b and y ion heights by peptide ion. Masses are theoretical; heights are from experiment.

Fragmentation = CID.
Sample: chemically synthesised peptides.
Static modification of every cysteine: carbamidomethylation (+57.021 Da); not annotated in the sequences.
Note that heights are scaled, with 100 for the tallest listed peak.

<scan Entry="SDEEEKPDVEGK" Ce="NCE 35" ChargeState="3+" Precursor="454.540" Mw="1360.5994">
<mzs>147.113 167.092 203.066 204.134 216.626 274.140 322.666 332.109 333.177 359.648 386.714 408.175 432.245 451.235 461.151 515.756 547.272 580.278 590.194 608.254 637.791 644.325 718.289 772.420 901.463 930.369 1029.437 1030.505</mzs>
<intensities>1 1 22 7 1 1 12 6 2 1 14 1 3 1 1 31 1 100 3 1 23 10 1 1 1 1 1 1</intensities>
<ion>"y1" "y3^2" "b2" "y2" "y4^2" "y5^2" "y6^2" "b3" "y3" "b6^2" "y7^2" "b7^2" "y4" "y8^2" "b4" "y9^2" "y5" "y10^2" "b5" "b11^2" "y11^2" "y6" "b6" "y7" "y8" "b8" "b9" "y9"</ion>
</scan>

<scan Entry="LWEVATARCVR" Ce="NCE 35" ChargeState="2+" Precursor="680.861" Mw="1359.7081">
<mzs>274.187 300.171 331.182 381.706 417.224 429.213 434.218 464.256 466.758 528.282 531.280 544.271 590.319 593.805 599.319 624.319 661.356 700.366 762.404 771.404 833.441 927.505 932.509 1061.552 1087.535 1186.604 1247.631</mzs>
<intensities>4 58 3 23 11 27 22 2 100 10 18 6 7 2 17 22 8 5 11 4 22 19 4 9 13 43 1</intensities>
<ion>"y2" "b2" "y5^2" "y6^2" "y7^2" "b3" "y3" "b8^2" "y8^2" "b4" "y9^2" "b9^2" "y4" "b10^2" "b5" "y10^2" "y5" "b6" "y6" "b7" "y7" "b8" "y8" "y9" "b9" "b10" "y10"</ion>
</scan>

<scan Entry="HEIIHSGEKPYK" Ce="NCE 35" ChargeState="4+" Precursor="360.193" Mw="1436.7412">
<mzs>147.113 179.113 190.600 204.118 222.127 241.134 247.142 267.109 268.166 270.145 301.815 310.176 315.831 332.687 344.514 353.526 376.865 380.193 387.698 391.221 404.714 407.229 434.235 452.220 473.243 493.277 516.267 529.785 535.324 564.793 586.327 630.336 646.325 664.366 717.368 721.388 774.389 808.420 903.432 1031.527 1058.563</mzs>
<intensities>13 1 1 70 3 3 2 20 9 2 20 39 100 68 11 3 11 31 15 10 92 91 8 42 19 55 34 6 5 1 1 4 1 3 1 2 1 2 3 1 1</intensities>
<ion>"y1" "y4^3" "b3^2" "y3^2" "y5^3" "y6^3" "b4^2" "b2" "y4^2" "y7^3" "b8^3" "y2" "y8^3" "y5^2" "b9^3" "y9^3" "b10^3" "b3" "b7^2" "y10^3" "y7^2" "y3" "y11^3" "b8^2" "y8^2" "b4" "b9^2" "y9^2" "y4" "b10^2" "y10^2" "b5" "b11^2" "y5" "b6" "y6" "b7" "y7" "b8" "b9" "y9"</ion>
</scan>